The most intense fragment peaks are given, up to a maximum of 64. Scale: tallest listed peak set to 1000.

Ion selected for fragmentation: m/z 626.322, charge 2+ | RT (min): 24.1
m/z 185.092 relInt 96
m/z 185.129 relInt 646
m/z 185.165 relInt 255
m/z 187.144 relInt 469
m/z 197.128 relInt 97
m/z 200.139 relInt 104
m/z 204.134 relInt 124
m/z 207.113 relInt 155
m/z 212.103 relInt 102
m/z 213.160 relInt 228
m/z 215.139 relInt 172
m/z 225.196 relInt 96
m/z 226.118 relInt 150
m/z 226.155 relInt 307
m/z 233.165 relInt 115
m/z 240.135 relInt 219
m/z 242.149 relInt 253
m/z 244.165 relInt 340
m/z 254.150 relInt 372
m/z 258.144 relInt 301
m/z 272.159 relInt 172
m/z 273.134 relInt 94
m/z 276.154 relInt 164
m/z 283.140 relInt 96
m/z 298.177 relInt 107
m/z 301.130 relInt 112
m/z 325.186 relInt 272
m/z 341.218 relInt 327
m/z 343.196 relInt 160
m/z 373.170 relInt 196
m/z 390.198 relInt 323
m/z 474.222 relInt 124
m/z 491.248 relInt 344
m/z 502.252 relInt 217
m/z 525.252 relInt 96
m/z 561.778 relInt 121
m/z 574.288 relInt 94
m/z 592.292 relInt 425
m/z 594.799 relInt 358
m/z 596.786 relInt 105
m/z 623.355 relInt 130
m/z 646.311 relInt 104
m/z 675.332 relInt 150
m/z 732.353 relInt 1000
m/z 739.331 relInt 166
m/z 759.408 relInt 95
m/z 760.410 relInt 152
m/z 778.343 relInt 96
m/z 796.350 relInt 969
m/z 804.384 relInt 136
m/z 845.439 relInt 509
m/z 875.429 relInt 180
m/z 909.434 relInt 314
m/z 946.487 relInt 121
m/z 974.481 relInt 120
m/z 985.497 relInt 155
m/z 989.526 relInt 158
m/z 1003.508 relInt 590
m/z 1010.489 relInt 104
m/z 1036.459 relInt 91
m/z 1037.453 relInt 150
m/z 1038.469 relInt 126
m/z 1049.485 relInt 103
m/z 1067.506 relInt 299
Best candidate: ALGTLGM(ox)TTNEK
Conf.: 90%
Mods: oxidation on M7 | Formula: C51H90N14O20S | Monoisotopic mass: 1250.6177 Da | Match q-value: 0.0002 | Organism: Homo sapiens | Observed mass: 1250.629 Da
Ion assignments: [(185.129, "b2"), (242.149, "b3"), (254.150, "LGT-18 internal"), (258.144, "y2-18"), (272.159, "LGT internal"), (276.154, "y2"), (325.186, "b4-18"), (343.196, "b4"), (373.170, "y3-17"), (390.198, "y3"), (474.222, "y4-17"), (491.248, "y4"), (525.252, "y10-18^2+"), (574.288, "y5-18"), (592.292, "y5"), (675.332, "y6-64"), (732.353, "y7-64"), (739.331, "y6"), (778.343, "y7-18"), (796.350, "y7"), (845.439, "y8-64"), (909.434, "y8"), (946.487, "y9-64"), (1003.508, "y10-64"), (1010.489, "y9"), (1049.485, "y10-18"), (1067.506, "y10")]

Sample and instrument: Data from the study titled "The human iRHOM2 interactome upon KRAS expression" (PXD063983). organism=Homo sapiens. Anti-HA immunoprecipitation from DDM RIPA lysates; on-bead urea denaturation, TCEP/chloroacetamide, LysC/trypsin digest, HLB desalting; nanoLC C18 50 cm, 60 min gradient, Q Exactive DDA top10 HCD. Conditions of this sample: material: cells (anti-HA immunoprecipitate); genotype: HA-iRhom2 wild type; treatment: KRAS G12V expression; medium: DMEM high glucose with 10% FBS; extract: anti-HA pull-down, on-bead tryptic digest. Cleavage enzyme: trypsin. Acquisition: HCD on Q Exactive.